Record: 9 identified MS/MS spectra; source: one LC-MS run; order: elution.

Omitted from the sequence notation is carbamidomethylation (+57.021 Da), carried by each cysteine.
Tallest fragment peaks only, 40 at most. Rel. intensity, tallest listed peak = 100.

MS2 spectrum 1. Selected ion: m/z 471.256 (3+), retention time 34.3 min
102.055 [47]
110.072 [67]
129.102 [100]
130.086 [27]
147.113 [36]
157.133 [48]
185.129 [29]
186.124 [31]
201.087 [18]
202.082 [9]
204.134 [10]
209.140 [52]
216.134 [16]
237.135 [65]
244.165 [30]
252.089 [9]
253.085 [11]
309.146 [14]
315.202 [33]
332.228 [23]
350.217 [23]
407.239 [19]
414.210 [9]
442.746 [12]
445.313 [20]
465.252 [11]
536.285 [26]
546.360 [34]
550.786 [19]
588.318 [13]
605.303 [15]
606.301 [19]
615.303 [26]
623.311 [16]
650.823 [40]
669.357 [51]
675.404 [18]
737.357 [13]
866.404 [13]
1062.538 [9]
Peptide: HVIGESNETIGKK [confident]
Modifications: none | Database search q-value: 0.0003 | Source protein: Triosephosphate isomerase (PHYPA_003771, A9RB04)
Identified fragments:
- y1-H2O, 129.102
- H immonium, 110.072
- b2, 237.135
- a2, 209.140
- E immonium, 102.055
- y1, 147.113
- y5, 546.360
- y3-NH3, 315.202
- internal GK, 186.124
- y1-NH3, 130.086
- b5, 536.285
- y3, 332.228
- b3, 350.217
- y4, 445.313
- b4, 407.239
- y6, 675.404
- b6, 623.311
- b6-H2O, 605.303
- y11++, 588.318
- b7, 737.357
- b8, 866.404
- prec-H2O+++, 465.252
- internal SN, 202.082
- y10, 1062.538

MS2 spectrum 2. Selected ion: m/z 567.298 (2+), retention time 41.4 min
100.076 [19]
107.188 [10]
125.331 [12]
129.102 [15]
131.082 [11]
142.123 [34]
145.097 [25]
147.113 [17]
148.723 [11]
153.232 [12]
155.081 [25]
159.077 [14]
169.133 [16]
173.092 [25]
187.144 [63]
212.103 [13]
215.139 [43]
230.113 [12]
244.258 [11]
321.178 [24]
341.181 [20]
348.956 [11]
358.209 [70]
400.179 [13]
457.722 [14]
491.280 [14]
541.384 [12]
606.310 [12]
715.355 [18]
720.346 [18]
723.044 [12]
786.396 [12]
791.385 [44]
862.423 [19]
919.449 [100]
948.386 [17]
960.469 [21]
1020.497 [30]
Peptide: ITGAANDVASSK [probable]
Modifications: none | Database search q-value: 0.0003 | Source protein: Cyanobacterial aminoacyl-tRNA synthetase CAAD domain-containing protein (LOC112276194, A0A2K1IK59)
Identified fragments:
- y10, 919.449
- a2, 187.144
- y8, 791.385
- b2, 215.139
- y11, 1020.497
- y3, 321.178
- y9, 862.423
- y7, 720.346
- y1, 147.113
- y1-H2O, 129.102
- internal TG, 159.077
- y5, 491.280
- internal TGA-H2O, 212.103
- internal ANDV, 400.179
- internal TGA, 230.113
- y6, 606.310
- internal TG-CO, 131.082

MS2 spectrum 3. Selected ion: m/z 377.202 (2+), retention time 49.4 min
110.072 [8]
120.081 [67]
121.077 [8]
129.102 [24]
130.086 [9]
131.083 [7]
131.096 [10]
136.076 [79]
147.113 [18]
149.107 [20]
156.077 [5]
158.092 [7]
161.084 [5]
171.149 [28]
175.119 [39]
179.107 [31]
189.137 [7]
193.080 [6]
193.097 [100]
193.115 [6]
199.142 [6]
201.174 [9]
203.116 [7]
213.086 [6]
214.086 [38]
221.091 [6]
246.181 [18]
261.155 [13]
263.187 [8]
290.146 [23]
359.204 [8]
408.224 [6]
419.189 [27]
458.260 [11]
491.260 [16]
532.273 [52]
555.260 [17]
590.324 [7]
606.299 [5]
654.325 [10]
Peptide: VVM[+15.9949]FGGK [confident]
Modifications: oxidation on M3 | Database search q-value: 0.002
Identified fragments:
- F immonium, 120.081
- a2, 171.149
- y1-H2O, 129.102
- y1, 147.113
- y5, 555.260
- y5-CH4SO, 491.260
- y3, 261.155
- y6, 654.325
- y1-NH3, 130.086
- b2, 199.142
- y4, 408.224

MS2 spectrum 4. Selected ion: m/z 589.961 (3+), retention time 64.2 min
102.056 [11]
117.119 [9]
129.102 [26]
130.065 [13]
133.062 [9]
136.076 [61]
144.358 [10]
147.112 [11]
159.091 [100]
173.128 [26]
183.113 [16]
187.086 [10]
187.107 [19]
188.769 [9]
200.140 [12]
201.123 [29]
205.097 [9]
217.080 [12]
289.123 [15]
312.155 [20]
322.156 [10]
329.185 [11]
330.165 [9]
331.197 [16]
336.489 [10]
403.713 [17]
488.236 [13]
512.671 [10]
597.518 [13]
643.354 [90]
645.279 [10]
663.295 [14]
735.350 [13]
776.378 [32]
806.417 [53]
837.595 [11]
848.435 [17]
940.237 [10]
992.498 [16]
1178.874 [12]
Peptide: KASSSDSIWYGADRPK [probable]
Modifications: none | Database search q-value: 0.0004 | Source protein: Chlorophyll a-b binding protein, chloroplastic (LOC112290542, A9S6S7)
Identified fragments:
- W immonium, 159.091
- y6, 643.354
- Y immonium, 136.076
- y7, 806.417
- b8, 776.378
- internal SI, 201.123
- y1-H2O, 129.102
- internal SI-CO, 173.128
- y7++, 403.713
- y8, 992.498
- b2-NH3, 183.113
- b7, 663.295
- y8-NH3++, 488.236
- b2, 200.140
- y1, 147.112

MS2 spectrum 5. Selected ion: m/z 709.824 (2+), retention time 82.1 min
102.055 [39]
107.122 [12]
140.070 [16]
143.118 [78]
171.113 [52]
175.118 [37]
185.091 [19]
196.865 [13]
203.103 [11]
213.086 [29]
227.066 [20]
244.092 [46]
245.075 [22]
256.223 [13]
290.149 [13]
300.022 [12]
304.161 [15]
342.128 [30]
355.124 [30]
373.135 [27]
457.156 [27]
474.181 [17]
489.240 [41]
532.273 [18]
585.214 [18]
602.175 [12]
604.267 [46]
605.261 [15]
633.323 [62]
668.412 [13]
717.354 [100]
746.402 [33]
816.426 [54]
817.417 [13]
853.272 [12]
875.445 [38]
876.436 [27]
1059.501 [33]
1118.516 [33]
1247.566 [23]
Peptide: ETEDQVLDQADR [confident]
Modifications: none | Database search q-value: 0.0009 | Source protein: Uncharacterized protein (LOC112287866, A9TQZ0)
Identified fragments:
- y6, 717.354
- y7, 816.426
- y5, 604.267
- internal DQ, 244.092
- y4, 489.240
- a1, 102.055
- y1, 175.118
- y9, 1059.501
- b3-H2O, 342.128
- internal EDQ-H2O, 355.124
- b2-H2O, 213.086
- b4-H2O, 457.156
- internal EDQ, 373.135
- internal ED, 245.075
- internal ED-H2O, 227.066
- b5-H2O, 585.214
- internal TEDQ, 474.181
- y2, 290.149
- a2, 203.103

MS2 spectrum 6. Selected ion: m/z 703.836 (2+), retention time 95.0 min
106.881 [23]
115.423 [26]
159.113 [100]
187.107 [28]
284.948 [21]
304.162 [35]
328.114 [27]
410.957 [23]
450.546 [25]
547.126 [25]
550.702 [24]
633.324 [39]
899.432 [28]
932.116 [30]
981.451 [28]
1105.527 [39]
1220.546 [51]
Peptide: SVDTEELTVEER [probable]
Modifications: none | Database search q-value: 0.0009 | Source protein: 14-3-3 domain-containing protein (LOC112276004, A9SYH4)
Identified fragments:
- a2, 159.113
- y10, 1220.546
- y9, 1105.527
- y5, 633.324
- y2, 304.162
- b2, 187.107

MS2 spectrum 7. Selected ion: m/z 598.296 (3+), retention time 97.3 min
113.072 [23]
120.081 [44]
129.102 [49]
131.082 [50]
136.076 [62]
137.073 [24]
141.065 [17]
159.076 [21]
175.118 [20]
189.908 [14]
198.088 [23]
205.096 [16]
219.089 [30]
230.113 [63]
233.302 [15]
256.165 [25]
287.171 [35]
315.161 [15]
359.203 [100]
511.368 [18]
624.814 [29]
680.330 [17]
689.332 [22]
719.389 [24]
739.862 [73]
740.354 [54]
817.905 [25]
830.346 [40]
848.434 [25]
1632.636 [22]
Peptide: GTGVTEDFEEQKIPSR [probable]
Modifications: none | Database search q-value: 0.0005
Identified fragments:
- y3, 359.203
- y12++, 739.862
- a2, 131.082
- F immonium, 120.081
- a4, 287.171
- y10++, 624.814
- y14++, 817.905
- b3-H2O, 198.088
- y11++, 689.332
- b2, 159.076
- y1, 175.118
- b2-H2O, 141.065
- y11-H2O++, 680.330
- b4, 315.161

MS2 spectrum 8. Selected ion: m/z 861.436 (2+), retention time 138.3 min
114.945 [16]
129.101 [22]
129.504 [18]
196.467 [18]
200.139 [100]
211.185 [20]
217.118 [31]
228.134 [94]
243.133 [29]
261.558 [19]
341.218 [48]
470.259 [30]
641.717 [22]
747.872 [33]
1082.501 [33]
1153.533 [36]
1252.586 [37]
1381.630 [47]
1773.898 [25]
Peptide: NLIEVAEQEYEKEK [probable]
Modifications: none | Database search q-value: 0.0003 | Source protein: RuBisCO large subunit-binding protein subunit beta, chloroplastic (LOC112283596, A0A2K1KGF2)
Identified fragments:
- a2, 200.139
- b2, 228.134
- b3, 341.218
- y11, 1381.630
- y10, 1252.586
- y9, 1153.533
- y8, 1082.501
- y12++, 747.872
- b4, 470.259
- internal IE, 243.133
- y1-H2O, 129.101

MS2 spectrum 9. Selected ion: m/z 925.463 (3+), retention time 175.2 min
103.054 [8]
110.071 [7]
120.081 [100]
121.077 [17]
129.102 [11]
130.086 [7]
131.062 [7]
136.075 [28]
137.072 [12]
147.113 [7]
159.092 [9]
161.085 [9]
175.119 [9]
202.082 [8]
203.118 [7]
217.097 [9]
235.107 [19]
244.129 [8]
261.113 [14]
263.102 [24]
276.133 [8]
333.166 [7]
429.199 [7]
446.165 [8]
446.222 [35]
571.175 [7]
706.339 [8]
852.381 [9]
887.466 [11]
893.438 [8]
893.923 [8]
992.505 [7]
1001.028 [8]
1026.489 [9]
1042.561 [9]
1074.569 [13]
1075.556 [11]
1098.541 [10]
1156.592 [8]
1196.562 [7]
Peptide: FDNSYFQVLLEGEKDGLIM[+15.9949]LPSDK [probable]
Modifications: oxidation on M19 | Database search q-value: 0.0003
Identified fragments:
- F immonium, 120.081
- y4, 446.222
- Y immonium, 136.075
- b2, 263.102
- a2, 235.107
- y19++, 1074.569
- y16++, 887.466
- y1-H2O, 129.102
- y19-CH4SO++, 1042.561
- b18-NH3++, 1026.489
- y6, 706.339
- b4-H2O, 446.165
- y2-H2O, 244.129
- internal FQ, 276.133
- y18++, 1001.028
- internal NS, 202.082
- y4-NH3, 429.199
- y1, 147.113
- y1-NH3, 130.086

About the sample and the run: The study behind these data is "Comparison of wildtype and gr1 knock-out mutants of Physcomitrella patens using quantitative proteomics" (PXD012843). The material is from Physcomitrium patens. Sample conditions: material: protonema; treatment: high light; time: 1 h; mixed genotypes: wild type background (plastid roGFP2 sensor line) and gr1 knockout. Digestion: trypsin. Fragment spectra were generated by HCD and measured on Q Exactive.